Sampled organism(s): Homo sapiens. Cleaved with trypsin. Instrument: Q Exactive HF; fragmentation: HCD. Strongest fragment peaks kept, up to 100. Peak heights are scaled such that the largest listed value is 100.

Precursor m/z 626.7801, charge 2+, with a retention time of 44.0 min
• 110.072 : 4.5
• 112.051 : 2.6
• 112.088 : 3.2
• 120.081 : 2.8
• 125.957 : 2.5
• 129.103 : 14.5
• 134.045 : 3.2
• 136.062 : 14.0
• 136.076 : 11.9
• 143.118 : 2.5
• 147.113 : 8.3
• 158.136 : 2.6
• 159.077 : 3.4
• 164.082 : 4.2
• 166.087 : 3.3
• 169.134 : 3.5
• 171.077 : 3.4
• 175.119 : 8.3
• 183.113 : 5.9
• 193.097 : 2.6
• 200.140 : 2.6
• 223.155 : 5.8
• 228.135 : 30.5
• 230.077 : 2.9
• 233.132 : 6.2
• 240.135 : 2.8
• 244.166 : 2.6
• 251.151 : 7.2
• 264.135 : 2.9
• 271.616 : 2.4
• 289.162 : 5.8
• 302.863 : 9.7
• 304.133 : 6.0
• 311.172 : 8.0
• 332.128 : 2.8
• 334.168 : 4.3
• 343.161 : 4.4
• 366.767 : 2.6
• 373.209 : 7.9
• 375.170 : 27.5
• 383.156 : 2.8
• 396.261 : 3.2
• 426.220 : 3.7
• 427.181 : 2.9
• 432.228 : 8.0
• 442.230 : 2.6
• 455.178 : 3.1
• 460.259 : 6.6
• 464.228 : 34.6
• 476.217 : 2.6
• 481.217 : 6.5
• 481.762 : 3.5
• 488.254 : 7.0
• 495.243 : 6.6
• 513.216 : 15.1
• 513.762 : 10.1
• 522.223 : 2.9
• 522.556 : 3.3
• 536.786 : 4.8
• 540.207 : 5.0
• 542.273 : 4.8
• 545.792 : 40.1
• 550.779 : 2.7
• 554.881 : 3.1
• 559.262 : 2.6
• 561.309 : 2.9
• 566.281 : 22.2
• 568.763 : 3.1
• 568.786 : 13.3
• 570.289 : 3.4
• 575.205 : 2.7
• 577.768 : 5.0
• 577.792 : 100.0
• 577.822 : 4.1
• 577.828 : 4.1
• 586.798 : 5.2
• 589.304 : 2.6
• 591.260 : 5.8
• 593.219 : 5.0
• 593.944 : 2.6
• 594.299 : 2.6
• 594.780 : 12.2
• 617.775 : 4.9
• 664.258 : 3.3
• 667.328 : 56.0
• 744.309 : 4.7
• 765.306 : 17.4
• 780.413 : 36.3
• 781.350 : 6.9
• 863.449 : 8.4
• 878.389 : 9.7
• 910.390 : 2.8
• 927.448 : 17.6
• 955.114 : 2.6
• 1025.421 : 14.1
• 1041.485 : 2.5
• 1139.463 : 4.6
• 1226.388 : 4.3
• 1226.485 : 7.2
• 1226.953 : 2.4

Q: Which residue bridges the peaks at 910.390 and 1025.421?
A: The spacing of 115.031 matches aspartate (D), whose residue mass is 115.027.

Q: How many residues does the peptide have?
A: Residue count: 10.

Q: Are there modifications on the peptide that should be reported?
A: Yes. To report: phosphorylation on S7.

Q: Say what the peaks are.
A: 577.792 = prec-H3PO4^2 | 464.228 = y8-H3PO4^2 | 228.135 = b2 | 927.448 = y8-H3PO4 | 513.216 = y8^2 | 129.103 = y1-H2O | 1025.421 = y8 | 147.113 = y1 | 373.209 = y3 | 781.350 = y6 | 540.207 = y4 | 617.775 = prec-H2O^2 | 1139.463 = y9 | 343.161 = b3 | 570.289 = y5-H3PO4 | 455.178 = b4-NH3 | 910.390 = y7 | 442.230 = y4-H3PO4 | 200.140 = a2 | 1041.485 = y9-H3PO4

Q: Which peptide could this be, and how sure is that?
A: LNDELQS(+79.97)PEK, 99%

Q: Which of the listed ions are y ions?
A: y1, y3, y4, y6, y7, y8 and y9.

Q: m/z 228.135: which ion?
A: m/z 228.135: b2, the first 2 residues (LN), charge 1+.

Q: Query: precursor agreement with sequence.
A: Calc. m/z 626.7765, error +5.8 ppm.